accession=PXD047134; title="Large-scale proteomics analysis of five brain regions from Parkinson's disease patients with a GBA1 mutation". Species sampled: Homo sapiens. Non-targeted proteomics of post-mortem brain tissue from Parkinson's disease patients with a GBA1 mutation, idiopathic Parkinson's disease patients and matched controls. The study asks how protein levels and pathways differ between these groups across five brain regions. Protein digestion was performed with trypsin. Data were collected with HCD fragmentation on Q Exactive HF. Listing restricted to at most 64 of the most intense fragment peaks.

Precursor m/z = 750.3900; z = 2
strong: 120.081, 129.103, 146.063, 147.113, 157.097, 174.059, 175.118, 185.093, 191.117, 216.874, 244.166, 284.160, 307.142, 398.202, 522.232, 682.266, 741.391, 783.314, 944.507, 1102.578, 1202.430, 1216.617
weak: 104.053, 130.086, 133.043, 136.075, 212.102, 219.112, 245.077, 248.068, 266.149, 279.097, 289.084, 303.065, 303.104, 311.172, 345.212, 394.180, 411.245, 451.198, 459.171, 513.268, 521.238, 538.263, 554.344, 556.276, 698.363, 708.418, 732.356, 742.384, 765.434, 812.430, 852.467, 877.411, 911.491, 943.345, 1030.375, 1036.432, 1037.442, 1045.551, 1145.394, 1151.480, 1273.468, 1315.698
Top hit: SPVNGTPSSQLSTPK
Match confidence: high, 99%
Calculated monoisotopic mass: 1498.7627 Da | Mass error: +1.8 ppm | Explained intensity: 45% | Cleavages seen: 8 of 14 | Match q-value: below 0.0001 | Protein match: Isoform 3 of Serine/threonine-protein kinase DCLK2 (DCLK2, Q8N568-3) | Residues: 336-350 | Observed mass: 1498.765 Da
Labelled peaks: 944.507 y9 | 1216.617 y12 | 185.093 b2 | 244.166 y2 | 741.391 precursor-H2O++ | 1102.578 y11 | 284.160 b3 | 129.103 y1-H2O | 157.097 a2 | 147.113 y1 | 398.202 b4 | 556.276 b6 | 538.263 b6-H2O | 1045.551 y10 | 266.149 b3-H2O | 311.172 int. PVN | 345.212 y3 | 513.268 int. PSSQL | 698.363 y14-NH3++ | 1315.698 y13 | 130.086 y1-NH3